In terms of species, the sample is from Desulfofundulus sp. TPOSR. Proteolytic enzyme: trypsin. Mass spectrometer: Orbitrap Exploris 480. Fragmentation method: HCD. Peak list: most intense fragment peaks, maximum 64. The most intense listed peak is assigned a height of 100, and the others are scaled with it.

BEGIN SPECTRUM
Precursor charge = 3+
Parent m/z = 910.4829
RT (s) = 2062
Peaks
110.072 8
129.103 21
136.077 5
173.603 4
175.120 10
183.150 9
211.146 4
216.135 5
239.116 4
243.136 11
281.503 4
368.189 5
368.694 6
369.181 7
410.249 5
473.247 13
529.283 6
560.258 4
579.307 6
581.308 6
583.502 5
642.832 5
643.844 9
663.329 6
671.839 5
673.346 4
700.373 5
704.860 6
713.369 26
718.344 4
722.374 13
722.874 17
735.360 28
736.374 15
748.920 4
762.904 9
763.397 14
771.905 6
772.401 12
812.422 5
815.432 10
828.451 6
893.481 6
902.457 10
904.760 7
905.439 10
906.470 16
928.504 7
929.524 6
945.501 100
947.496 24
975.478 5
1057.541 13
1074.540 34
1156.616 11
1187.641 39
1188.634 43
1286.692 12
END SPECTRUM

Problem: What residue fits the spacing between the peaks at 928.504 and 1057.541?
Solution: The separation is 129.037, consistent with glutamate (E) at residue mass 129.043.

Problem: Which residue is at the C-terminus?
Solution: Arginine, symbol R.

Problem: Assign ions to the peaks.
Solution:
  175.120 y1
  183.150 internal-PL-CO
  211.146 internal-PL
  216.135 b2
  243.136 internal-IE
  368.189 y6(2+)
  473.247 y8(2+)
  529.283 b9(2+)
  643.844 y11(2+)
  663.329 b12-NH3(2+)
  671.839 b12(2+)
  713.369 b13-H2O(2+)
  718.344 y6-NH3
  722.374 b13(2+)
  722.874 y13(2+)
  735.360 y6
  762.904 b14-H2O(2+)
  763.397 b14-NH3(2+)
  771.905 b14(2+)
  815.432 b7
  828.451 b15(2+)
  928.504 b8
  945.501 y8
  1057.541 b9
  1074.540 y9
  1156.616 b10
  1187.641 y10
  1286.692 y11

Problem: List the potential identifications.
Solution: SKQEKDVIEVEGTVIEPLPNAMFR
P(correct): 0.99
Lower-ranked matches: n/a